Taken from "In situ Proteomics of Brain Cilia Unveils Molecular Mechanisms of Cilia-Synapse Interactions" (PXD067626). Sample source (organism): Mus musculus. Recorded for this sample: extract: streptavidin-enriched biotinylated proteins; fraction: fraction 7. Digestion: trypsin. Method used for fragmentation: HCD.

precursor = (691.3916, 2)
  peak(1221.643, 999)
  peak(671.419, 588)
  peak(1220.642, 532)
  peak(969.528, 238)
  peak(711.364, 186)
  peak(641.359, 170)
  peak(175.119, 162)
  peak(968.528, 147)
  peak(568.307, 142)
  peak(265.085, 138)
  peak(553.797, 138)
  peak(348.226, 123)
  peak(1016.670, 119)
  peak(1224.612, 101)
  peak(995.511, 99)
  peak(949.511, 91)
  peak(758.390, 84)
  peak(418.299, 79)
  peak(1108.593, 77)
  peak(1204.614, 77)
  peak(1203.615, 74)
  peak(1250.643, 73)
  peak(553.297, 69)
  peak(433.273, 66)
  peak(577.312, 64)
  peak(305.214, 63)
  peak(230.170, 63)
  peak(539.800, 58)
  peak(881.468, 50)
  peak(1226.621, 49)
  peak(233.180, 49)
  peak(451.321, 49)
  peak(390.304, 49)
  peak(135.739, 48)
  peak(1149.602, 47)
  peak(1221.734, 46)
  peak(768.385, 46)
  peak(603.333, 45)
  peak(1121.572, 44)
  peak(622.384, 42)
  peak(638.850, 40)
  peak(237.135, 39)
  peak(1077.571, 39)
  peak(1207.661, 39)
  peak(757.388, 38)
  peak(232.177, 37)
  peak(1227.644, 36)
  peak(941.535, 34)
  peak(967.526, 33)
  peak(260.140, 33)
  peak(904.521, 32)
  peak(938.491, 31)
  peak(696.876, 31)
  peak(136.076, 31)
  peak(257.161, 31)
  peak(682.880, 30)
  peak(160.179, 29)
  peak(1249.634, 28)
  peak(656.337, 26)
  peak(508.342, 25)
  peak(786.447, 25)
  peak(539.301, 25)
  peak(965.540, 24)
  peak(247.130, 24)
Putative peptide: [+304.2071]-QYDGIGGLVR
Confidence: 99%
Mods: a TMTpro tag on the N-terminus
Species: Mus musculus
Peaks accounted for:
  peak(1221.643, 999) = unknown
  peak(671.419, 588) = y7
  peak(1220.642, 532) = unknown
  peak(969.528, 238) = unknown
  peak(711.364, 186) = b3
  peak(641.359, 170) = unknown
  peak(175.119, 162) = y1
  peak(968.528, 147) = unknown
  peak(568.307, 142) = unknown
  peak(265.085, 138) = unknown
  peak(553.797, 138) = unknown
  peak(348.226, 123) = unknown
  peak(1016.670, 119) = unknown
  peak(1224.612, 101) = unknown
  peak(995.511, 99) = b7
  peak(949.511, 91) = y9
  peak(758.390, 84) = unknown
  peak(418.299, 79) = unknown
  peak(1108.593, 77) = b8
  peak(1204.614, 77) = unknown
  peak(1203.615, 74) = unknown
  peak(1250.643, 73) = unknown
  peak(553.297, 69) = unknown
  peak(433.273, 66) = b1
  peak(577.312, 64) = unknown
  peak(305.214, 63) = whole tag
  peak(230.170, 63) = unknown
  peak(539.800, 58) = unknown
  peak(881.468, 50) = b5
  peak(1226.621, 49) = unknown
  peak(233.180, 49) = unknown
  peak(451.321, 49) = unknown
  peak(390.304, 49) = unknown
  peak(135.739, 48) = unknown
  peak(1149.602, 47) = unknown
  peak(1221.734, 46) = unknown
  peak(768.385, 46) = b4
  peak(603.333, 45) = unknown
  peak(1121.572, 44) = unknown
  peak(622.384, 42) = unknown
  peak(638.850, 40) = unknown
  peak(237.135, 39) = unknown
  peak(1077.571, 39) = unknown
  peak(1207.661, 39) = b9
  peak(757.388, 38) = unknown
  peak(232.177, 37) = unknown
  peak(1227.644, 36) = unknown
  peak(941.535, 34) = unknown
  peak(967.526, 33) = unknown
  peak(260.140, 33) = unknown
  peak(904.521, 32) = unknown
  peak(938.491, 31) = b6
  peak(696.876, 31) = unknown
  peak(136.076, 31) = imm(Y)
  peak(257.161, 31) = y2-17
  peak(682.880, 30) = precursor-17^2
  peak(160.179, 29) = unknown
  peak(1249.634, 28) = unknown
  peak(656.337, 26) = unknown
  peak(508.342, 25) = unknown
  peak(786.447, 25) = y8
  peak(539.301, 25) = unknown
  peak(965.540, 24) = unknown
  peak(247.130, 24) = unknown